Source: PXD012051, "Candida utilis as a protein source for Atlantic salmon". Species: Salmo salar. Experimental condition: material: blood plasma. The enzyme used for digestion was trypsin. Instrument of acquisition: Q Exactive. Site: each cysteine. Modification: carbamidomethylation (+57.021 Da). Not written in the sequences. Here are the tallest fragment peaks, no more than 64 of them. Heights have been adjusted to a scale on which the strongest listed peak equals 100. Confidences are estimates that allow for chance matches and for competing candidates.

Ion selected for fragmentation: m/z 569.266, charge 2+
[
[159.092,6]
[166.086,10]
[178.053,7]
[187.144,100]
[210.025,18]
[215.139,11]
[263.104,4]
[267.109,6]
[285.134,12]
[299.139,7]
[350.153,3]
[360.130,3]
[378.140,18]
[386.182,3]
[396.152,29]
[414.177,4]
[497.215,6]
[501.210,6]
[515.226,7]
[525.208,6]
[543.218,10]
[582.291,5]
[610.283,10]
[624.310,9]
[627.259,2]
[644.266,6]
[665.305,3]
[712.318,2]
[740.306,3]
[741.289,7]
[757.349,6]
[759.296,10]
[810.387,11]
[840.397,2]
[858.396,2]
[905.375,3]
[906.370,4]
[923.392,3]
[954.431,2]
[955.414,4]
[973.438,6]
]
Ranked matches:
#1 TIEEHFTNF (prob. 0.99)
PTMs: none | Chemical formula: C52H72N12O17 | Calculated monoisotopic mass: 1136.5138 Da | Explained intensity: 68% | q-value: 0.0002 | Taxon: Salmo salar | Observed mass: 1136.517 Da | Termini: one end was not made by the enzyme
Ions assigned:
[
[159.092,6] [unassigned]
[166.086,10] [y1+]
[178.053,7] [unassigned]
[187.144,100] [a2+]
[210.025,18] [unassigned]
[215.139,11] [b2+]
[263.104,4] [y2-NH3+]
[267.109,6] [int EH]
[285.134,12] [int HF]
[299.139,7] [unassigned]
[350.153,3] [unassigned]
[360.130,3] [unassigned]
[378.140,18] [int EEH-H2O]
[386.182,3] [int HFT]
[396.152,29] [int EEH]
[414.177,4] [int EHF]
[497.215,6] [unassigned]
[501.210,6] [unassigned]
[515.226,7] [int EHFT]
[525.208,6] [unassigned]
[543.218,10] [int EEHF]
[582.291,5] [a5+]
[610.283,10] [b5+]
[624.310,9] [unassigned]
[627.259,2] [unassigned]
[644.266,6] [unassigned]
[665.305,3] [y5+]
[712.318,2] [unassigned]
[740.306,3] [unassigned]
[741.289,7] [unassigned]
[757.349,6] [b6+]
[759.296,10] [unassigned]
[810.387,11] [unassigned]
[840.397,2] [b7-H2O+]
[858.396,2] [b7+]
[905.375,3] [y7-H2O+]
[906.370,4] [y7-NH3+]
[923.392,3] [y7+]
[954.431,2] [b8-H2O+]
[955.414,4] [b8-NH3+]
[973.438,6] [unassigned]
]